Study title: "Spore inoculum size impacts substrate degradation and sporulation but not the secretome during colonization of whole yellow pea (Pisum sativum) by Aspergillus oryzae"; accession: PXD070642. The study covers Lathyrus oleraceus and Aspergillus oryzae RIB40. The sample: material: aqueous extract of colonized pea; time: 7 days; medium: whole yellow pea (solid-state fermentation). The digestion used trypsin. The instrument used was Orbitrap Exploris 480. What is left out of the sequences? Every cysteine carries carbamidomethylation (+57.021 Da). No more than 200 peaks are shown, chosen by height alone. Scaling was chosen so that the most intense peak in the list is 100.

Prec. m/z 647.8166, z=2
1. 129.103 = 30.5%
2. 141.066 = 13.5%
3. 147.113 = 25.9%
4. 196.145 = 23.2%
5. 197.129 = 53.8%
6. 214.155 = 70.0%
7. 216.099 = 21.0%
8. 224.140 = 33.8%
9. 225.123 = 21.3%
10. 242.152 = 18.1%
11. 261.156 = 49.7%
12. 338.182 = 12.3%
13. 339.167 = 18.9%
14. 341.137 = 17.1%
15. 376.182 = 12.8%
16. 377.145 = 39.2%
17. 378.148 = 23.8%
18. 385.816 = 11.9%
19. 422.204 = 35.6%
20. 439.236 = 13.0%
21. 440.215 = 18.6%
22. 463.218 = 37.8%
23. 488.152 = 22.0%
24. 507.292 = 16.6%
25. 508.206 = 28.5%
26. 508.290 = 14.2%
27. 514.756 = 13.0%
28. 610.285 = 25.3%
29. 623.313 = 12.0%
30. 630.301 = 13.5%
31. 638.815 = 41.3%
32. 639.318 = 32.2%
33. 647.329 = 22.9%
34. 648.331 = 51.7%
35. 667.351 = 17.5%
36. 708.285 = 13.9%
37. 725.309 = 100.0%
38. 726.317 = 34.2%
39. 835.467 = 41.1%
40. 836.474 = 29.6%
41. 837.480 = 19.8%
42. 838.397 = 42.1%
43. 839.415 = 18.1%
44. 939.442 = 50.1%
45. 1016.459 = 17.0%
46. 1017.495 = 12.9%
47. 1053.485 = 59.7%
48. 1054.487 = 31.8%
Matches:
1. QLNTIDFSDNK (99%)
Elemental formula: C55H87N15O21 | Explained intensity: 60% | Bond coverage: 9 of 10 | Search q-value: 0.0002 | Protein: DNA, SC001 (AO090001000617, Q2UMU8) | Taxon: Aspergillus oryzae | Measured neutral mass: 1293.619 Da
Explained peaks: 129.103 (y1-H2O), 147.113 (y1), 214.155 (a2), 216.099 (int(NT)), 224.140 (b2-H2O), 225.123 (b2-NH3), 242.152 (b2), 261.156 (y2), 338.182 (b3-H2O), 339.167 (b3-NH3), 376.182 (y3), 439.236 (b4-H2O), 440.215 (b4-NH3), 463.218 (y4), 610.285 (y5), 638.815 (p-H2O²⁺), 639.318 (p-H2O²⁺ M+1), 708.285 (y6-NH3), 725.309 (y6), 726.317 (y6 M+1), 838.397 (y7), 939.442 (y8), 1016.459 (b9-H2O), 1053.485 (y9), 1054.487 (y9 M+1)